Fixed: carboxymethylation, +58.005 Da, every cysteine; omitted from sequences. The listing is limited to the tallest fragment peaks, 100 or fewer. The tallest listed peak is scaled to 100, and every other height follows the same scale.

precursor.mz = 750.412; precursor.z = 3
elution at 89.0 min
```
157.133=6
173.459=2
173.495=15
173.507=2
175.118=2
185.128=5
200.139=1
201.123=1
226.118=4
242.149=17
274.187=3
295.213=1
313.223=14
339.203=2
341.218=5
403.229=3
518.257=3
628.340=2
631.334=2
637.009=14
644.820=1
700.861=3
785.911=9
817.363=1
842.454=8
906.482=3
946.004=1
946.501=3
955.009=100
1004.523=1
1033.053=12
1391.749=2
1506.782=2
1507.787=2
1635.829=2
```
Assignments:
ion	m/z
y1 +R	175.118
y2 +V	274.187
y3 +E	403.229
y4 +D	518.257
y7 +PSD	817.363
y12^2	700.861
y14^2 +AV	785.911
y15^2 +I	842.454
y16^2 +Q	906.482
y17^2 +P	955.009
y19^2 +GV	1033.053
b2 +AL	185.128
b3 +G	242.149
b4 +V	341.218
y17-H2O^2	946.004
y17-NH3^2	946.501
a2	157.133
a4	313.223
internal-VT	201.123
internal-PQ	226.118
internal-PQI	339.203
Putative IDs: {"ALGVPQIAVLVTNRPSDDEVR": "very high, 99%"}
Chemical formula: C97H165N29O32
Share of listed intensity explained: 81%
Cleavages seen: 12 of 20
Neutral mass: 2248.214 Da

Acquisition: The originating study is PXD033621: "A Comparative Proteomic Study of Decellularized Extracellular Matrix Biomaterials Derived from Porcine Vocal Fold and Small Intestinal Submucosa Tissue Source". The origin of the sample is Sus scrofa. Conditions of this sample: material: small intestinal submucosa; treatment: decellularized (commercial). The protease used was trypsin. Spectrometer: Orbitrap Fusion.